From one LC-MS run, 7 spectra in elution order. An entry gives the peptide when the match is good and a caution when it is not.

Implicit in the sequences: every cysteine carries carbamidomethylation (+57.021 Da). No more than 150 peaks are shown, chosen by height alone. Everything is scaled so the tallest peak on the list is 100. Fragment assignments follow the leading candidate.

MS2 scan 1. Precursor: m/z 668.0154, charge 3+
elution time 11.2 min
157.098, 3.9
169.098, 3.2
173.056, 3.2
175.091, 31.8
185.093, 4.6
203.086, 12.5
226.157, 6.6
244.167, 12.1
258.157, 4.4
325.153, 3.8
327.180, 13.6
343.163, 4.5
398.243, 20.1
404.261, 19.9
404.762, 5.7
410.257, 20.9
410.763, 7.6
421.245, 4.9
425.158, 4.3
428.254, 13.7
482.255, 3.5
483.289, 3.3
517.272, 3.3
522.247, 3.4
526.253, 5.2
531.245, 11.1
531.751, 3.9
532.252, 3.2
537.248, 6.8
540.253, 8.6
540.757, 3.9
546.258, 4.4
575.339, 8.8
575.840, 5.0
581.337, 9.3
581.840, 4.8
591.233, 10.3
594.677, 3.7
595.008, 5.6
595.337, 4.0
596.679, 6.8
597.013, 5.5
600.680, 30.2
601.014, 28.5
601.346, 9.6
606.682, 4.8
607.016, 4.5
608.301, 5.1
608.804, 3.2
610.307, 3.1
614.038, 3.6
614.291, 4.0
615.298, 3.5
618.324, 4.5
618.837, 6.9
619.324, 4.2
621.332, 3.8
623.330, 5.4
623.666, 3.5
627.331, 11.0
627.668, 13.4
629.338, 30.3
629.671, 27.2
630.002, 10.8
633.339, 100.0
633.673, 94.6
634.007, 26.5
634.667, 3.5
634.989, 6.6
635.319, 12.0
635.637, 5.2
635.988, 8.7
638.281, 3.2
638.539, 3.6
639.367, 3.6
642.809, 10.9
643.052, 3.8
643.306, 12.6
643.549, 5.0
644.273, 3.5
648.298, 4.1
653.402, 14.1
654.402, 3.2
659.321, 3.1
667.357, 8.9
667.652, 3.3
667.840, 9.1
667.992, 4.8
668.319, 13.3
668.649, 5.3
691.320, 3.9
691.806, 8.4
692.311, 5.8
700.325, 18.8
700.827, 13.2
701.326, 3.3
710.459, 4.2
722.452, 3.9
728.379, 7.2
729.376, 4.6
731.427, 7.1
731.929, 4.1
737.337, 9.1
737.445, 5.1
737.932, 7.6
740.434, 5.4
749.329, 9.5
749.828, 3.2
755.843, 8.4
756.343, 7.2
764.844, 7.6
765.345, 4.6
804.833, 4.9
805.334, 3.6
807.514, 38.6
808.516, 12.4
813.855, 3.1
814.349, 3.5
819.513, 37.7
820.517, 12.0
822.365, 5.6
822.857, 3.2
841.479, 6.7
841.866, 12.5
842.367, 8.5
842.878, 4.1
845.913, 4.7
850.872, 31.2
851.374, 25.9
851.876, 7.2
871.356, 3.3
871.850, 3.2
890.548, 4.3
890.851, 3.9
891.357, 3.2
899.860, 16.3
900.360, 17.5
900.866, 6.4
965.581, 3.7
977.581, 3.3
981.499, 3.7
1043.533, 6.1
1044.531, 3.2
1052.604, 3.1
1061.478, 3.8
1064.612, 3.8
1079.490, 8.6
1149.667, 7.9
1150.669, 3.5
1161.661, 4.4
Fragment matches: nothing assigned
Sequence: unknown
Observed mass: 2001.024 Da

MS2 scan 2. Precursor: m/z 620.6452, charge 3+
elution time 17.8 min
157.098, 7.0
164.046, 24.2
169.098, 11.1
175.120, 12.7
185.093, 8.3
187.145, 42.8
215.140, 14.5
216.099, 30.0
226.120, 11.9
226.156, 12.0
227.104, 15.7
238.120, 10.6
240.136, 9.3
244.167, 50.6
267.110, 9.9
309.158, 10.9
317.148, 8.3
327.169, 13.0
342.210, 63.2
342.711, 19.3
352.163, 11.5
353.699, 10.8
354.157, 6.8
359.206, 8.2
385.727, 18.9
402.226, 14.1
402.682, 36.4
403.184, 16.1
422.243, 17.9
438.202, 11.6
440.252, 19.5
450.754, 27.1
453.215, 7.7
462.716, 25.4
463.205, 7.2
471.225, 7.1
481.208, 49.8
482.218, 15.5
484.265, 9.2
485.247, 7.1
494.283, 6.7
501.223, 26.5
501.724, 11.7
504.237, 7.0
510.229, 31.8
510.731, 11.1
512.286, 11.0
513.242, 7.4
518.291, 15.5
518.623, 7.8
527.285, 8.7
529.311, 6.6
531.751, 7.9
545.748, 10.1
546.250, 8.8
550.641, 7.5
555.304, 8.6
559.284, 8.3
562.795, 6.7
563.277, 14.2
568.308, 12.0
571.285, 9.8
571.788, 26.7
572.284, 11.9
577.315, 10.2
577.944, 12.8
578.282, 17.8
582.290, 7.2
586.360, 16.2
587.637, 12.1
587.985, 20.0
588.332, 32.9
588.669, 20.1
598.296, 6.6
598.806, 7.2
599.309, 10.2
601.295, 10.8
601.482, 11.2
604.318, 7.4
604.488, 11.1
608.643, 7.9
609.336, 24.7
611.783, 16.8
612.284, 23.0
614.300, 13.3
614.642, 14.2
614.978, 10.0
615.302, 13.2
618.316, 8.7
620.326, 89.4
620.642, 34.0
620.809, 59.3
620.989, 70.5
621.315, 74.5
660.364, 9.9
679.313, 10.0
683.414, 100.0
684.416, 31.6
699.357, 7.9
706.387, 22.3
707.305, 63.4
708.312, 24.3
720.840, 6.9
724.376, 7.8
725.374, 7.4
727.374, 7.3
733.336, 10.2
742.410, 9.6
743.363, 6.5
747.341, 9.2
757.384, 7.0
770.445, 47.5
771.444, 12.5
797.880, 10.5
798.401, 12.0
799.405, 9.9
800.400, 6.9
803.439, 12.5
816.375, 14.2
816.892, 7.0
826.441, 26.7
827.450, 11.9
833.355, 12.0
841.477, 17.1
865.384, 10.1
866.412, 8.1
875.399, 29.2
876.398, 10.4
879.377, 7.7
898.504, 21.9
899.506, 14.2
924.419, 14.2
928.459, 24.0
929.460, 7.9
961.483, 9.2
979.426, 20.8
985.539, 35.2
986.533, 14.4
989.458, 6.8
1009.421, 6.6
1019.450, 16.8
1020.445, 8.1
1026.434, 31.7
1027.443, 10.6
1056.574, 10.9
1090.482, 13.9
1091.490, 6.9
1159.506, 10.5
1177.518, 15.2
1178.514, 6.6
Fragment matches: nothing assigned
Sequence: no peptide assigned
Observed mass: 1858.914 Da

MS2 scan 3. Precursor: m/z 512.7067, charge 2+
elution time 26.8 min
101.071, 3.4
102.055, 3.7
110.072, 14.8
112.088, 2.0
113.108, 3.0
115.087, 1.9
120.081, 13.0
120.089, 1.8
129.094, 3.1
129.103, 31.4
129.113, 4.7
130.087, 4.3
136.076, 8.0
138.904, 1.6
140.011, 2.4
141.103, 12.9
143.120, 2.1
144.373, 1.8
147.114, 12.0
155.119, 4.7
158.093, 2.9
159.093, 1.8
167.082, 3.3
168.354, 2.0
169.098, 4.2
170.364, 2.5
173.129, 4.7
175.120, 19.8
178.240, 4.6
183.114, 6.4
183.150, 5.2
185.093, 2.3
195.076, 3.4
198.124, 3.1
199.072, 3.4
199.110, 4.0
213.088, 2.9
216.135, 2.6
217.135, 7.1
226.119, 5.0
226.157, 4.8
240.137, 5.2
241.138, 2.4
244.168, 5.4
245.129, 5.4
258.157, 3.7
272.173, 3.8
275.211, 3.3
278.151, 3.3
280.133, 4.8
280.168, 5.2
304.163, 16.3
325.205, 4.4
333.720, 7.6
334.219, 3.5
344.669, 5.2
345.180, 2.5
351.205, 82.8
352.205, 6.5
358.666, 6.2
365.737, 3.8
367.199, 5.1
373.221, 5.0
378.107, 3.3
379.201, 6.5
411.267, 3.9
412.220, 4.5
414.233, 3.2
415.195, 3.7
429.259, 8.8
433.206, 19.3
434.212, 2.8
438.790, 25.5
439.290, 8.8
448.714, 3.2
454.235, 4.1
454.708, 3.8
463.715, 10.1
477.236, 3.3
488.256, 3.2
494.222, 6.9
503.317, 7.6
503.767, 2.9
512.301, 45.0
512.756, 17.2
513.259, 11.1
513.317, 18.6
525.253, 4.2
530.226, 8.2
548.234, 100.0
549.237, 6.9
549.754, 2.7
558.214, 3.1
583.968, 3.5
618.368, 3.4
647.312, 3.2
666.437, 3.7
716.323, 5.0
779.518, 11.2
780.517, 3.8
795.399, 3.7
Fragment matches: 175.120 (y1), 304.163 (y2), 433.206 (y3), 548.234 (y4), 378.107 (b3), 158.093 (y1-NH3), 415.195 (y3-H2O), 530.226 (y4-H2O), 716.323 (y6-H3PO4), 358.666 (y6-H3PO4^2+), 280.133 (b3-H3PO4), 379.201 (b4-H3PO4), 494.222 (b5-H3PO4), 183.114 (a2), 463.715 (p-H3PO4^2+), 101.071 (imm. Q), 102.055 (imm. E), 112.088 (imm. R-NH3), 129.113 (imm. R), 434.212 (y3 isotope), 549.237 (y4 isotope)
Sequence: (-17.03)-QVS(+79.97)VDEER
Confidence: very likely
Mass error: +7.6 ppm
Cleavages seen: 5 of 7
Observed mass: 1023.399 Da

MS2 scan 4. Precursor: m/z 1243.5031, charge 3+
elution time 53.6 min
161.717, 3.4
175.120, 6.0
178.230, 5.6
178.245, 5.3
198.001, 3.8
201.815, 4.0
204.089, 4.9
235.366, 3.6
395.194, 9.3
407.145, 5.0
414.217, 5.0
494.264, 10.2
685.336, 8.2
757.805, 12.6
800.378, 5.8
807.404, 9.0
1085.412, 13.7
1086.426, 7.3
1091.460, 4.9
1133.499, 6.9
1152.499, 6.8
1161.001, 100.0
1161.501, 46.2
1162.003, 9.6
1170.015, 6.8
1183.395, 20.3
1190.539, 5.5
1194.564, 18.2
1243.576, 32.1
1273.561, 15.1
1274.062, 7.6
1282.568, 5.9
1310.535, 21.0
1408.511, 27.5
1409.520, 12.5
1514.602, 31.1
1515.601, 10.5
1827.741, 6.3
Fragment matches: 175.120 (y1), 685.336 (y5), 1514.602 (y12), 757.805 (y12^2+), 1827.741 (y16), 1161.001 (y21^2+), 1273.561 (y24^2+), 414.217 (b4), 1183.395 (b11), 1408.511 (b14), 1152.499 (y21-NH3^2+), 1085.412 (b11-H3PO4), 1310.535 (b14-H3PO4), 395.194 (internal APPE), 494.264 (internal PPEAV), 1161.501 (y21^2+ isotope), 1162.003 (y21^2+ 2nd isotope), 1274.062 (y24^2+ isotope), 1409.520 (b14 isotope), 1515.601 (y12 isotope)
Sequence: ARADGDS(+79.97)DAEDPGAPPEAVGAGQPEDEEDDAEYFR
Confidence: toss-up
Observed mass: 3727.487 Da

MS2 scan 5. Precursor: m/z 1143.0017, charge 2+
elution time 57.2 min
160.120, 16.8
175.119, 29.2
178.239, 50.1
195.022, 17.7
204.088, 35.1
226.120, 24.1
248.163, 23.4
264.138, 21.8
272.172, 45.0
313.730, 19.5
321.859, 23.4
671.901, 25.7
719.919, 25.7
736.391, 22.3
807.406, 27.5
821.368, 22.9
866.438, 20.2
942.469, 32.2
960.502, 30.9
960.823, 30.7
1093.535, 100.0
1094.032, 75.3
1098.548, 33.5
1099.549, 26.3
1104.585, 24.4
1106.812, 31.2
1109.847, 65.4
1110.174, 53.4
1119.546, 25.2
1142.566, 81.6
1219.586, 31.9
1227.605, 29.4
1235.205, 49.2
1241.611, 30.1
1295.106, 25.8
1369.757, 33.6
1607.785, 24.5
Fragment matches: nothing assigned
Sequence: unassigned
Observed mass: 2283.989 Da

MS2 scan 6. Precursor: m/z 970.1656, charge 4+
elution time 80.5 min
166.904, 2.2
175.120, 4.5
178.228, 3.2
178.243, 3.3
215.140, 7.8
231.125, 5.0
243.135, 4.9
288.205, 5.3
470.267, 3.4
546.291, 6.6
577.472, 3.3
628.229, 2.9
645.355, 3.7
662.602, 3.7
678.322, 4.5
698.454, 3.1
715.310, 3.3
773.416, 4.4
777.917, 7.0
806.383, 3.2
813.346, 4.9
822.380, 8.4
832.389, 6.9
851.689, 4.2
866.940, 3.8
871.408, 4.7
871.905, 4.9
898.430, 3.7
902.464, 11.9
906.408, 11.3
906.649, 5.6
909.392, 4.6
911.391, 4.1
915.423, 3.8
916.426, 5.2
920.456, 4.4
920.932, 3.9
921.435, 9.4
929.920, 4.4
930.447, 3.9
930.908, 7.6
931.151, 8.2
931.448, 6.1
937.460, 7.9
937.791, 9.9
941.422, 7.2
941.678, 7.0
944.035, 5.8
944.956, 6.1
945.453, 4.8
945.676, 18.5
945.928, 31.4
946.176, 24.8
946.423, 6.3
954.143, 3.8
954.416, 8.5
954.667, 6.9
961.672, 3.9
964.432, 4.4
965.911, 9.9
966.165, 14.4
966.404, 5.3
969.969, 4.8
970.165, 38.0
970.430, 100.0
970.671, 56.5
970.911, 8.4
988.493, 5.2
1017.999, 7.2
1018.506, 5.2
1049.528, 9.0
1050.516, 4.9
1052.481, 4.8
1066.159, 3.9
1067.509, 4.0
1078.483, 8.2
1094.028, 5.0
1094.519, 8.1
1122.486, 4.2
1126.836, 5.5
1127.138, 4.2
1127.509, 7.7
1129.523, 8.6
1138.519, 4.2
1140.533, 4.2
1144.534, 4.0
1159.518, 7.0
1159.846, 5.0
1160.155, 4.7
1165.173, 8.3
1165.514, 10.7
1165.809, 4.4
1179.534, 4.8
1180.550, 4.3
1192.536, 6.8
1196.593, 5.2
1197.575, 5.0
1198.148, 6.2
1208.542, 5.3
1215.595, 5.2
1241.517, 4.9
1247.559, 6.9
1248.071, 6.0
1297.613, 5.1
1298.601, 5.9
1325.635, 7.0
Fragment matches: 175.120 (y1), 288.205 (y2), 546.291 (y4), 645.355 (y5), 773.416 (y6), 902.464 (y7), 1049.528 (y8), 1196.593 (y9), 1325.635 (y10), 1247.559 (y19^2+), 945.676 (p-H3PO4^4+), 965.911 (p-NH3^4+), 970.165 (p^4+), 945.928 (p-H3PO4^4+ isotope), 946.176 (p-H3PO4^4+ 2nd isotope), 946.423 (p-H3PO4^4+ 3rd isotope), 966.165 (p-NH3^4+ isotope), 1248.071 (y19^2+ isotope)
Sequence: S(+79.97)AKDSDDEEEVVHVDRDHFM(+15.99)DEFFEQVEEIR
Confidence: toss-up
Runners-up: SAKDS(+79.97)DDEEEVVHVDRDHFM(+15.99)DEFFEQVEEIR - long shot
Observed mass: 3876.633 Da

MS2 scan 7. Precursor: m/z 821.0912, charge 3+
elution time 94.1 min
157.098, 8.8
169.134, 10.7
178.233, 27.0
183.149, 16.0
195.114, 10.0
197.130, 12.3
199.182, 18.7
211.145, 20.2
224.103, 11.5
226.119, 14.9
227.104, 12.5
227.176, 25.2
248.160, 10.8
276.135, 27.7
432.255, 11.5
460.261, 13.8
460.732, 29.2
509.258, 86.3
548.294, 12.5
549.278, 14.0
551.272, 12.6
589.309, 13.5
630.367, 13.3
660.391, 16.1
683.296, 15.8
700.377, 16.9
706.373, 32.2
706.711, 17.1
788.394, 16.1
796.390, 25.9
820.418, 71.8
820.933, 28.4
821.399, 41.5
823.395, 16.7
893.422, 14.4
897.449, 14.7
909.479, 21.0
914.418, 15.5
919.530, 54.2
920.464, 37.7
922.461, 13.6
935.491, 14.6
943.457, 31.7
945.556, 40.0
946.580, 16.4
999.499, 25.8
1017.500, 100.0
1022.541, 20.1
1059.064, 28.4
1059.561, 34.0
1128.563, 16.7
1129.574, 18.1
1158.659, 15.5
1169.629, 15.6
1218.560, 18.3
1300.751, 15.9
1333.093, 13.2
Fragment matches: 432.255 (y4), 823.395 (y7), 920.464 (y8), 460.732 (y8^2+), 1017.500 (y9), 509.258 (y9^2+), 227.176 (b2), 909.479 (b9), 1022.541 (b10), 1169.629 (b11), 919.530 (y9-H3PO4), 999.499 (y9-H2O), 460.261 (y9-H3PO4^2+), 1128.563 (y10-NH3), 199.182 (a2), 183.149 (internal LP-CO), 195.114 (internal PP), 211.145 (internal LP), 226.119 (internal QP), 276.135 (internal FQ), 1129.574 (y10-NH3 isotope)
Sequence: LLPIDGANDLFFQPPPLT(+79.97)PTSK
Confidence: likely
Observed mass: 2460.252 Da

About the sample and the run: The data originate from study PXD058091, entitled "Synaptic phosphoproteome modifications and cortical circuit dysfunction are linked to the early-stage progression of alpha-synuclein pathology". The specimen is from Mus musculus. Sample conditions: strain: C57; material: sensorimotor cortex homogenate; treatment: alpha-synuclein preformed fibrils; time: 3 months post-injection; extract: phosphopeptide enrichment (PolyMAC). Proteolysis was carried out with trypsin. Instrument = Orbitrap Fusion Lumos; fragmentation = HCD.